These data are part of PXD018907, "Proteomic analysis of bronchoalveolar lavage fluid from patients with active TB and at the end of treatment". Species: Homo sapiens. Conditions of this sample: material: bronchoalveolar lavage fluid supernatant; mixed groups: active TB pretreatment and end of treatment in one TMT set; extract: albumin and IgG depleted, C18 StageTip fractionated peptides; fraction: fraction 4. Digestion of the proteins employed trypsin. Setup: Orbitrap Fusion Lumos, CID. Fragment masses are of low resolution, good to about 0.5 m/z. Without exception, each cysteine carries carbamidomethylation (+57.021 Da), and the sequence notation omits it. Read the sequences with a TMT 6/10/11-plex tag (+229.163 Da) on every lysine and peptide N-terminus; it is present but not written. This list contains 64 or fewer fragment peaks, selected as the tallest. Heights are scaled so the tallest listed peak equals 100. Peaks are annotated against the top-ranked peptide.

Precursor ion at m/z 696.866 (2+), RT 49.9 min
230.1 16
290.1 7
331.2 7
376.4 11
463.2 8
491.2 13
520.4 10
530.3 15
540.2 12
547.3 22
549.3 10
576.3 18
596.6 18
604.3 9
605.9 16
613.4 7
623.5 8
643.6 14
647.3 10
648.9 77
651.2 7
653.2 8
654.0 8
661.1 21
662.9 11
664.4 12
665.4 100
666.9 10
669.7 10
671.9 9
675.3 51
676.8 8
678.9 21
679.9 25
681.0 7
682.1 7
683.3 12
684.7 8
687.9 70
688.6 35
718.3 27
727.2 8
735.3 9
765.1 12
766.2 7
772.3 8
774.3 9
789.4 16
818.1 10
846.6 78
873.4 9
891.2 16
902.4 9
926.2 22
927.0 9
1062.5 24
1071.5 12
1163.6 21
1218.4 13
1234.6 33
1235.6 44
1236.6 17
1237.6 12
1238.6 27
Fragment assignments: b1 at 331.2, a2 at 463.2, b2 at 491.2, y4-NH3 at 530.3, y4 at 547.3, a3 at 576.3, b3 at 604.3, y5 at 675.3, precursor-H2O(2+) at 687.9, b4 at 718.3, y6-NH3 at 772.3, y6 at 789.4, b5 at 846.6, y7 at 902.4, y8 at 1062.5, b7 at 1071.5, b8 at 1218.4
Sequence: TCINQPQFR (prob. 0.99)
Mods: only the fixed ones; Formula: C57[13C]4H98N17[15N]O17S; Theoretical neutral mass: 1391.7183 Da; Share of listed intensity explained: 33%; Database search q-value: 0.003; Source protein: Elongation factor 1-gamma (EEF1G, P26641); Location: 193-201; Taxon: Homo sapiens; Observed mass: 1391.717 Da; Cleavage: one end was not made by the enzyme; Order not shown by the fragments: P6-Q7